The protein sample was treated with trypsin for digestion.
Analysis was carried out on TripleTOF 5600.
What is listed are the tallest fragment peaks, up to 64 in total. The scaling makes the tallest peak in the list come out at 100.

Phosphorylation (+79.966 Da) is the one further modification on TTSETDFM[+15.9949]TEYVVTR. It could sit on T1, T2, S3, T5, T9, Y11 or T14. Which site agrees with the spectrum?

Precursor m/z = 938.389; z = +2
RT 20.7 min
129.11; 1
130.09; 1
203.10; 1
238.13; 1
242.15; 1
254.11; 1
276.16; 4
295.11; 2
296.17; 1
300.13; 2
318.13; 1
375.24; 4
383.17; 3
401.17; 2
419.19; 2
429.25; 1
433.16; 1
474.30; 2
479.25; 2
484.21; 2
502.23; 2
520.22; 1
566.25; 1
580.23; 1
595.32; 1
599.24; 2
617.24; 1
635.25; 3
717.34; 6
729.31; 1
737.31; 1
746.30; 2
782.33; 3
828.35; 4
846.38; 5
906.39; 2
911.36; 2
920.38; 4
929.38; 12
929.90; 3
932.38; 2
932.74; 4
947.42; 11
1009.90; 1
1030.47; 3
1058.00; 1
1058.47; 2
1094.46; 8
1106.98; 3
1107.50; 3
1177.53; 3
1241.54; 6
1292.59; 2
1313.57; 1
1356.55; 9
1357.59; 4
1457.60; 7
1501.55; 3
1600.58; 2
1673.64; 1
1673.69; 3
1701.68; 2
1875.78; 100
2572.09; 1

Y11 fits y_5+ at 717.34 and y_6+ at 846.38; the alternative, T9, fails to. Take y_2+ at 276.16, y_3+ at 375.24 and b_12+ at 1501.55: this evidence fits Y11 and not T14. Putting the modification on Y11 matches y_7+ at 947.42, y_8+ at 1094.46 and y_10+ at 1356.55; putting it on T5 does not. The site turns out to be Y11: TTSETDFM[+15.9949]TEY[+79.9663]VVTR.

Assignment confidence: confident, 99%
Explained peaks:
* 276.16 = y_2+
* 375.24 = y_3+
* 474.30 = y_4+
* 717.34 = y_5+
* 846.38 = y_6+
* 947.42 = y_7+
* 1094.46 = y_8+
* 1241.54 = y_9+
* 1356.55 = y_10+
* 1457.60 = y_11+
* 729.31 = y_11++
* 1673.69 = y_13+
* 203.10 = b_2+
* 520.22 = b_5+
* 635.25 = b_6+
* 782.33 = b_7+
* 1501.55 = b_12+
* 1701.68 = b_14+
* 1030.47 = y_8-CH4SO+
* 1177.53 = y_9-CH4SO+
* 828.35 = y_13-H2O++
* 401.17 = b_4-H2O+
* 617.24 = b_6-H2O+
* 911.36 = b_8-H2O+
* 906.39 = parent-CH4SO++
* 929.38 = parent-H2O++
* 1875.78 = parent+
* 318.13 = internal TSE